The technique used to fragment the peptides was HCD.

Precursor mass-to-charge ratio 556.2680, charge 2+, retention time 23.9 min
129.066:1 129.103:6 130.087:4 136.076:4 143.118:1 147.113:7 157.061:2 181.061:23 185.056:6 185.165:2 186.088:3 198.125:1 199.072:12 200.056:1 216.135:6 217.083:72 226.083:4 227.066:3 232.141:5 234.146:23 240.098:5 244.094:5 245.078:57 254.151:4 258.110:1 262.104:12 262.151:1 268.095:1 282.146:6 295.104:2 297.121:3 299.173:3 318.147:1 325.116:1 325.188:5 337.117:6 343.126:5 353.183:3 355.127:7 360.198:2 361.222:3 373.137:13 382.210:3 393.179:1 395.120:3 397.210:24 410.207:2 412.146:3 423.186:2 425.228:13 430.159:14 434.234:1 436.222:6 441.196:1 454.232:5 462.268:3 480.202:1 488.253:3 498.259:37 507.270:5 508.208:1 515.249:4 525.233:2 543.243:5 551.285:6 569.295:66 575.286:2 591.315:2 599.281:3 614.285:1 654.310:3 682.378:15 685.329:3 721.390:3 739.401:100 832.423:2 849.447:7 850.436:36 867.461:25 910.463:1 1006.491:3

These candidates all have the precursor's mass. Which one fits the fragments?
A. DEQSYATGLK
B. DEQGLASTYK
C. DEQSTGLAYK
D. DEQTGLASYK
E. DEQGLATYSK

Option E. Matching b and y ions: 6 for A, 12 for B, 6 for C, 7 for D and 14 for E.

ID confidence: 99%
Peak assignments: 129.10: y1-H2O; 130.09: y1-NH3; 136.08: imm Y; 147.11: y1; 186.09: int. QG; 216.14: y2-H2O; 217.08: a2; 227.07: b2-H2O; 234.15: y2; 240.10: int. EQ-H2O; 245.08: b2; 258.11: int. EQ; 299.17: int. QGL; 355.13: b3-H2O; 373.14: b3; 397.21: y3; 412.15: b4-H2O; 423.19: int. ATYS; 425.23: y8-H2O++; 430.16: b4; 434.23: y8++; 498.26: y4; 515.25: a5; 525.23: b5-H2O; 543.24: b5; 551.29: y5-H2O; 569.30: y5; 614.29: b6; 682.38: y6; 721.39: y7-H2O; 739.40: y7; 849.45: y8-H2O; 850.44: y8-NH3; 867.46: y8